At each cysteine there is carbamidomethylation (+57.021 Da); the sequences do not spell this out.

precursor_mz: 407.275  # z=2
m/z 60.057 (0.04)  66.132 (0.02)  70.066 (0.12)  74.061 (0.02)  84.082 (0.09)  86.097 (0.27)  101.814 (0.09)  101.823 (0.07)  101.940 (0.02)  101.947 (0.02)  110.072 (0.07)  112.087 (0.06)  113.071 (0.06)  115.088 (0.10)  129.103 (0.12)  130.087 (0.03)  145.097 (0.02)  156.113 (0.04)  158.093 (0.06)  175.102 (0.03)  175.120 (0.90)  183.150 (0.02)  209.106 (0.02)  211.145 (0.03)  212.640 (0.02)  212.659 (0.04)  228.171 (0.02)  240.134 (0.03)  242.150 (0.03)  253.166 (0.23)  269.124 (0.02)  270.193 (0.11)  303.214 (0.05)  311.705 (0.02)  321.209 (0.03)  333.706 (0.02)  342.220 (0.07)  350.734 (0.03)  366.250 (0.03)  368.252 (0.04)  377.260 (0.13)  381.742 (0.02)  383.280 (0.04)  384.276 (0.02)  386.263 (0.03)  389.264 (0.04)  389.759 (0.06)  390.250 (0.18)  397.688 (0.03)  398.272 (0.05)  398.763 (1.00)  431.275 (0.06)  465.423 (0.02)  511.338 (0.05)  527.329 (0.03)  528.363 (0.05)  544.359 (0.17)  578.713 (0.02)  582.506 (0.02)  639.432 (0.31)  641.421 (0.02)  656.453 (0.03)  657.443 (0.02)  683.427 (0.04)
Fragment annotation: y1 = 175.120, y2 = 303.214, y4 = 431.275, y5 = 544.359, y6^2+ = 350.734, b2 = 270.193, b3 = 383.280, b5 = 511.338, b6 = 639.432, y1-NH3 = 158.093, y5-NH3 = 527.329, y6-NH3 = 683.427, y6-NH3^2+ = 342.220, b2-NH3 = 253.166, b3-NH3 = 366.250, b6-NH3^2+ = 311.705, p-H2O^2+ = 398.272, p-NH3^2+ = 398.763, int LGA = 242.150, imm K-NH3 = 84.082, imm L/I = 86.097, imm R-NH3 = 112.087
ID: LRLGAKR (almost certain, 99%)
Chemical formula: C35H68N14O8
Intensity explained: 67%
Bonds covered: 5 of 6
Protein: Histone acetyltransferase KAT6B (Kat6b, Q8BRB7)
Protein's organism: Mus musculus
Order taken from the database: G4-A5

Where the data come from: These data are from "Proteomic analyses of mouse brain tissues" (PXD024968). The biological source of the sample is Mus musculus. Protease used: trypsin. Fragment spectra were generated by HCD and measured on Q Exactive HF.